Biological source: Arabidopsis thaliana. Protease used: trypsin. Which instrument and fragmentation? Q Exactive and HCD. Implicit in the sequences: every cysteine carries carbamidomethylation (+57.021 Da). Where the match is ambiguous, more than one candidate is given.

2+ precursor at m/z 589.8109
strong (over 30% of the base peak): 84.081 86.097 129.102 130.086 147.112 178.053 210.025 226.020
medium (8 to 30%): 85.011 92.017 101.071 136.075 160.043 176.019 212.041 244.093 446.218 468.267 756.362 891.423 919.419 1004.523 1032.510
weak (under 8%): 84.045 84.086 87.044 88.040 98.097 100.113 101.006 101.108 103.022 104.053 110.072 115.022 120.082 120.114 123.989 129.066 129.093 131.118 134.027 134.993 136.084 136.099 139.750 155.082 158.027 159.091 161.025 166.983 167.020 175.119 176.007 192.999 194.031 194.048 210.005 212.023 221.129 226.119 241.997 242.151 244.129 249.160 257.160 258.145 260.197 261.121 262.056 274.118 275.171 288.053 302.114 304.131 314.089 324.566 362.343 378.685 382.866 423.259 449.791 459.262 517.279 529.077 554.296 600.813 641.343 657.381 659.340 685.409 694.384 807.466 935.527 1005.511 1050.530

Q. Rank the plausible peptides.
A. AGDQIRDYIK
Certainty: confident, 99%

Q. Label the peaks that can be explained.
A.
84.045,imm Q-17
84.081,imm K-17
86.097,imm L/I
88.040,imm D
101.071,a2
101.108,imm K
129.066,b2
129.102,y1-18
130.086,y1-17
136.075,imm Y
147.112,y1
244.093,b3
260.197,y2
378.685,b7^2
423.259,y3
459.262,y7-18^2
468.267,y7^2
554.296,y9^2
641.343,b6
694.384,y5
756.362,b7
807.466,y6
919.419,b8
935.527,y7
1032.510,b9

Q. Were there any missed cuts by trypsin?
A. 1 left uncut: after R6.

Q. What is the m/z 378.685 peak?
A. Assignment for m/z 378.685: b7^2, i.e. the first 7 residues (AGDQIRD), charge 2+.

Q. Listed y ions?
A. y1, y2, y3, y5, y6, y7 and y9.